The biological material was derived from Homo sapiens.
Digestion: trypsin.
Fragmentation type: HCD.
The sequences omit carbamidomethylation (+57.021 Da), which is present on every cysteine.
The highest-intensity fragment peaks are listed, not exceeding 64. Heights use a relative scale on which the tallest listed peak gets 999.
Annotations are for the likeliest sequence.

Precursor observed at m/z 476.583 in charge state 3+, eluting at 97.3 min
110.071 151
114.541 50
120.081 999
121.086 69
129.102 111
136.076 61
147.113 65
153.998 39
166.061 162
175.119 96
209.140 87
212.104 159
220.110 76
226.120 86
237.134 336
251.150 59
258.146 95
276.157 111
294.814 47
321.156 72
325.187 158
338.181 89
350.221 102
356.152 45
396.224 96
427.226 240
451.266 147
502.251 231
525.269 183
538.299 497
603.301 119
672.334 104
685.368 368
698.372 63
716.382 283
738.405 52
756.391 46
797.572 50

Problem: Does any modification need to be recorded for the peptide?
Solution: No, none to report.

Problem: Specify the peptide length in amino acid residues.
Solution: The peptide has 12 residues.

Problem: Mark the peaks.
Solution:
175.119 y1 +R
338.181 y2 +Y
451.266 y3 +L
538.299 y4 +S
685.368 y5 +F
212.104 b2 +PN
325.187 b3 +L
396.224 b4 +A
525.269 b5 +E
672.334 b6 +F
321.156 y2-NH3
120.081 Imm-F
136.076 Imm-Y
121.086 Imm-F isotope

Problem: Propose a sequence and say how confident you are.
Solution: PNLAEFAFSLYR - almost certain

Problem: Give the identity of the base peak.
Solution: The peak at m/z 120.081 belongs to Imm-F, i.e. the immonium ion of phenylalanine.

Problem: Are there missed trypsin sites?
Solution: Missed sites: 0.

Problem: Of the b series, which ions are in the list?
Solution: b2, b3, b4, b5 and b6.

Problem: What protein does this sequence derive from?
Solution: Alpha-1-antitrypsin (SERPINA1, P01009), residues 52 to 63.